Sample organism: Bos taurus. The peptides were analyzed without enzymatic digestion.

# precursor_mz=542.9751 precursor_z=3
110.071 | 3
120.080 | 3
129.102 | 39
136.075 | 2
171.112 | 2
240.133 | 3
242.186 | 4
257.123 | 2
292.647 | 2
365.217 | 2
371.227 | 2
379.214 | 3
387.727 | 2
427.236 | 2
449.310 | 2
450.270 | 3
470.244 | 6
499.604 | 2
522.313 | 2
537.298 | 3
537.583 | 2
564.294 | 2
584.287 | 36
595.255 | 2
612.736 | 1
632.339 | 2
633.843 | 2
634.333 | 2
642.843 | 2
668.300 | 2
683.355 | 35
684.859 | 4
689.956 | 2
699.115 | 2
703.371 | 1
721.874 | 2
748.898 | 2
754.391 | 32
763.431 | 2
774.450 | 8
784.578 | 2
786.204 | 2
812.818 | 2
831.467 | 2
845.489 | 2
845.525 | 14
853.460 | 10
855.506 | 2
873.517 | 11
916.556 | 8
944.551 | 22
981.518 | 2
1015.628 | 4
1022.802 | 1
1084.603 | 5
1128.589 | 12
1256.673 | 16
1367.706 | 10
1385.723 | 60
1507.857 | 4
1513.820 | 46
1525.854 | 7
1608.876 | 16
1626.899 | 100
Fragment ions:
  110.071 Imm-H
  120.080 Imm-F
  171.112 int(VA)
  242.186 b2
  257.123 y2
  292.647 y5^2+
  371.227 b3
  379.214 b6-17^2+
  387.727 b6^2+
  427.236 y8^2+
  470.244 y4
  522.313 b9^2+
  537.298 parent-17^3+
  584.287 y5
  683.355 y6
  748.898 y13-17^2+
  754.391 y7
  774.450 b6
  845.525 a7
  853.460 y8
  855.506 b7-18
  873.517 b7
  916.556 a8
  944.551 b8
  981.518 y9
  1128.589 y10
  1256.673 y11
  1367.706 y12-18
  1385.723 y12
  1513.820 y13
  1626.899 parent
Proposed sequence: LKEKFQVAVNGRHT (very high)
Modifications: none | Molecular formula: C72H119N23O20 | Theoretical neutral mass: 1625.9002 Da | Precursor error: +2.0 ppm | Bonds covered: 11 of 13 | Protein: Galectin (LGALS8, A0A3Q1M2G9) | Location: 109-122 | Protein's organism: Bos taurus